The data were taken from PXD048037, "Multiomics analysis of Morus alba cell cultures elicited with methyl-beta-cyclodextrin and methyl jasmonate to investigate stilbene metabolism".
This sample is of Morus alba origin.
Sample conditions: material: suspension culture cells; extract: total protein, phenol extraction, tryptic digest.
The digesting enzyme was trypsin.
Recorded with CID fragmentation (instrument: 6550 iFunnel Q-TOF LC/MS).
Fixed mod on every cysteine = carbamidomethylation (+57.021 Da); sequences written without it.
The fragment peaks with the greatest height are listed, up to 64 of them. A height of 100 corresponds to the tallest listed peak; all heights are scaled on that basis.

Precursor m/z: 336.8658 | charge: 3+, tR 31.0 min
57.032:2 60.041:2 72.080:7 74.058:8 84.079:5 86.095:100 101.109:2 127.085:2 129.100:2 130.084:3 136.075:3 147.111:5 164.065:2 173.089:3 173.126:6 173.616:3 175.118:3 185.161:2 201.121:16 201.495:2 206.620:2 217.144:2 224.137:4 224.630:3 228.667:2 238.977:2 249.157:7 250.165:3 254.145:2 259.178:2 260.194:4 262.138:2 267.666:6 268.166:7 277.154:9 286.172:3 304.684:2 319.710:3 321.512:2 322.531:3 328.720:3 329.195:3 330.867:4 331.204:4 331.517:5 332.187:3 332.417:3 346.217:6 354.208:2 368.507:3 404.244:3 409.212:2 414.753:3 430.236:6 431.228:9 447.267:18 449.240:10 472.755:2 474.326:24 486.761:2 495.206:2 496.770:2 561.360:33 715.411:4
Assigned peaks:
Imm-L/I	86.10
Imm-Y	136.08
y2++	173.62
y1	175.12
y3++	224.14
a2	249.16
b2	277.15
y2-NH3	329.20
precursor-H2O+++	330.87
y5++	331.20
y2	346.22
y7-NH3++	414.75
y3-NH3	430.24
b4-H2O	431.23
y3	447.27
b4	449.24
y6-NH3	715.41
First choice: YIATITK[Carbamyl]R
Chance of being right: 90%
Elemental formula: C45H77N13O13
Mass error: -0.8 ppm
Matched intensity: 48%
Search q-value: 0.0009
From protein: NAD(P)H dehydrogenase (quinone) (L484_002936, W9SHP8)
Order taken from the database: Y1-I2